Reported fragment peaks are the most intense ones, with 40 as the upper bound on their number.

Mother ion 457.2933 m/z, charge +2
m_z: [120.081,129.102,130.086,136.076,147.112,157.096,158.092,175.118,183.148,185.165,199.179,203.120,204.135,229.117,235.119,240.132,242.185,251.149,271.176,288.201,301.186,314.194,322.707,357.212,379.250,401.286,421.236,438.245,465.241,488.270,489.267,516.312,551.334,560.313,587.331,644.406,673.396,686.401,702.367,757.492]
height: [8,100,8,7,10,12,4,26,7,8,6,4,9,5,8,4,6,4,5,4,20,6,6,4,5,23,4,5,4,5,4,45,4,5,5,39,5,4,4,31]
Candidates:
1. GVLKDIIR (prob. 99%)
Calculated mass: 912.5757 Da
Matched intensity: 68%
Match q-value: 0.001
Species: Mus musculus
Neutral mass: 912.572 Da
Order not shown by the fragments: G1-V2
Peak labels: 175.118 (y1), 288.201 (y2), 401.286 (y3), 516.312 (y4), 644.406 (y5), 322.707 (y5 2+), 757.492 (y6), 379.250 (y6 2+), 157.096 (b2), 158.092 (y1-NH3), 271.176 (y2-NH3), 314.194 (y5-NH3 2+), 129.102 (a2), 242.185 (a3), 229.117 (internal DI), 357.212 (internal LKD)

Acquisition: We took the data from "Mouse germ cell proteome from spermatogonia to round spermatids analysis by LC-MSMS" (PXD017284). The sample was taken from Mus musculus. Sample conditions: material: male germ cells; fraction: fraction 5. Digest: trypsin. Fragmentation was carried out by HCD, with Q Exactive HF as the instrument.